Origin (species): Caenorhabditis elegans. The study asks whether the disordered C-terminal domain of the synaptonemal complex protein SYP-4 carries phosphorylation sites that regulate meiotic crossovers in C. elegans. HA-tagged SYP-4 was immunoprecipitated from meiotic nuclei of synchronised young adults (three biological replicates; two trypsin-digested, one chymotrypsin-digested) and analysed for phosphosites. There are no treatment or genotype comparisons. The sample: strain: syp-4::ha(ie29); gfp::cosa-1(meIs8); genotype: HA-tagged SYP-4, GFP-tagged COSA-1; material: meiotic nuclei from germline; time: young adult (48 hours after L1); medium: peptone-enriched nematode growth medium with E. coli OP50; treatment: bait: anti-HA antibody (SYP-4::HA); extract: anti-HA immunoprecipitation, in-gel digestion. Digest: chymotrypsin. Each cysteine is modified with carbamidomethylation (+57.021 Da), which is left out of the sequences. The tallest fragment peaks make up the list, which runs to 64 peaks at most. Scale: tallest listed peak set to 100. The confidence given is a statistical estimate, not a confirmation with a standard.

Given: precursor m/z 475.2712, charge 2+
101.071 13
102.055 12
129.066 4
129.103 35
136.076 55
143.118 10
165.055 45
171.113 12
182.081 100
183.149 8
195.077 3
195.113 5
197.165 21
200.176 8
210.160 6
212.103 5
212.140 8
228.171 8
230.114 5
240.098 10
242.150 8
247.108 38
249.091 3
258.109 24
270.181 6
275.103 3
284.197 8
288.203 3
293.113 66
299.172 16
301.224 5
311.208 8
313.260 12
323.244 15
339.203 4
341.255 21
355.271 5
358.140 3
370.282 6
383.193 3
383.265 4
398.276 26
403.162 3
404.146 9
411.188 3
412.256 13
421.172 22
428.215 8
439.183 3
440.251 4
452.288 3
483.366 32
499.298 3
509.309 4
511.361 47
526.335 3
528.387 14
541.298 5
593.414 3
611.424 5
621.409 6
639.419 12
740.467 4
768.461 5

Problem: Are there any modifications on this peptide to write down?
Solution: Negative.

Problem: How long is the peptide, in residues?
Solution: A total of 8 residues.

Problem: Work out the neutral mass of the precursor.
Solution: 948.528 Da, i.e. (m/z − 1.00728) × 2.

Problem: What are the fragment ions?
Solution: 182.081: y1 +Y, 439.183: y3 +QE, 228.171: b2 +KV, 341.255: b3 +I, 398.276: b4 +G, 511.361: b5 +I, 639.419: b6 +Q, 768.461: b7 +E, 293.113: y2-H2O, 421.172: y3-H2O, 210.160: b2-H2O, 323.244: b3-H2O, 621.409: b6-H2O, 311.208: b6-H2O²⁺, 200.176: a2, 313.260: a3, 370.282: a4, 483.366: a5, 611.424: a6, 740.467: a7, 143.118: int IG-CO, 171.113: int IG, 230.114: int QE-CO, 240.098: int QE-H2O, 242.150: int IQ, 258.109: int QE, 270.181: int VIG, 284.197: int IGI, 299.172: int GIQ, 383.265: int VIGI, 412.256: int IGIQ, 428.215: int GIQE, 101.071: immonium Q, 102.055: immonium E, 136.076: immonium Y

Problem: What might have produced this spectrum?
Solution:
- KVIGIQEY: 99%

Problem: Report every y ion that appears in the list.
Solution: y1 and y3.

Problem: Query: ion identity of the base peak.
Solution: The peak at m/z 182.081 belongs to y1, i.e. the last residue (Y), charge 1+.